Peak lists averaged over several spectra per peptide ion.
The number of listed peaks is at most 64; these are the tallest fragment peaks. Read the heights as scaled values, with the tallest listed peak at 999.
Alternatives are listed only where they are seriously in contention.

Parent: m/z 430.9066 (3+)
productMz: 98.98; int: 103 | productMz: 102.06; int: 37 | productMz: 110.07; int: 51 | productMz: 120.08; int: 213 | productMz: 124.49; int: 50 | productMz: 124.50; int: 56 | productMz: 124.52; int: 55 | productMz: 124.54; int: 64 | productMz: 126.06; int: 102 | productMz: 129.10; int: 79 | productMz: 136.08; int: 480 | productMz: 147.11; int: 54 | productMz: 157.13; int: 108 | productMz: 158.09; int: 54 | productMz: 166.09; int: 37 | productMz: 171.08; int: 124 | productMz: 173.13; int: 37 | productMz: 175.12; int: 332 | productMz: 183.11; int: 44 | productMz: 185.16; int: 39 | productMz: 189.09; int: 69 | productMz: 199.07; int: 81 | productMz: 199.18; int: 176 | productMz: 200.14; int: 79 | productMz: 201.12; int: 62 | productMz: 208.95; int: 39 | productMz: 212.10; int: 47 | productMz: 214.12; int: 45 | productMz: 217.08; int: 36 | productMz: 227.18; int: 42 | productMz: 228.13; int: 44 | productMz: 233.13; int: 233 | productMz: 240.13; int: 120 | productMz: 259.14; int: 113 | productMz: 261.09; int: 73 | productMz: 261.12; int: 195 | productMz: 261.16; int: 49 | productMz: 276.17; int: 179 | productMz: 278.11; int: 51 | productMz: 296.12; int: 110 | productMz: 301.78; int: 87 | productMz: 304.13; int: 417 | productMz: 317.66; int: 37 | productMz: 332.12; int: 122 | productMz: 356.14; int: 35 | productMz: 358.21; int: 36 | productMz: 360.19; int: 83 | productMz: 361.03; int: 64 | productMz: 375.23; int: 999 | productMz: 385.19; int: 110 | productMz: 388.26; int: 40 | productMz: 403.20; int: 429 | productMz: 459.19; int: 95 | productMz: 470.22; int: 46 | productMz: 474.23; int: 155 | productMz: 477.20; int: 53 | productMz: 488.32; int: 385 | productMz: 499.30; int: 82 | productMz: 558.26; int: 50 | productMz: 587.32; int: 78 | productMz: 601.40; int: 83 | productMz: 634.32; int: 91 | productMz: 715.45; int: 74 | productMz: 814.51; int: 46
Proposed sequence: ESPYVNLIVTR (99%)
Chemical formula: C58H95N15O18 | Monoisotopic mass: 1289.6980 Da | Share of listed intensity explained: 60% | From protein: D-methionine-binding lipoprotein MetQ (metQ, P28635) | Position in protein: 224-234 | Taxon: Escherichia coli | Stretches of unproven order: E1-S2, P3-Y4
Assignments: 175.12 (y1) | 276.17 (y2) | 375.23 (y3) | 488.32 (y4) | 601.40 (y5) | 715.45 (y6) | 814.51 (y7) | 217.08 (b2) | 477.20 (b4) | 158.09 (y1-NH3) | 259.14 (y2-NH3) | 358.21 (y3-NH3) | 199.07 (b2-H2O) | 296.12 (b3-H2O) | 459.19 (b4-H2O) | 558.26 (b5-H2O) | 102.06 (a1) | 189.09 (a2) | 173.13 (int. VT-CO) | 183.11 (int. VT-H2O) | 199.18 (int. LI-CO) | 200.14 (int. NL-CO) | 201.12 (int. VT) | 214.12 (int. VN) | 227.18 (int. LI) | 228.13 (int. NL) | 233.13 (int. PY-CO) | 261.12 (int. PY) | 360.19 (int. PYV) | 474.23 (int. PYVN) | 587.32 (int. PYVNL) | 136.08 (imm(Y))

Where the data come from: The material is from Escherichia coli. Fragmentation: HCD.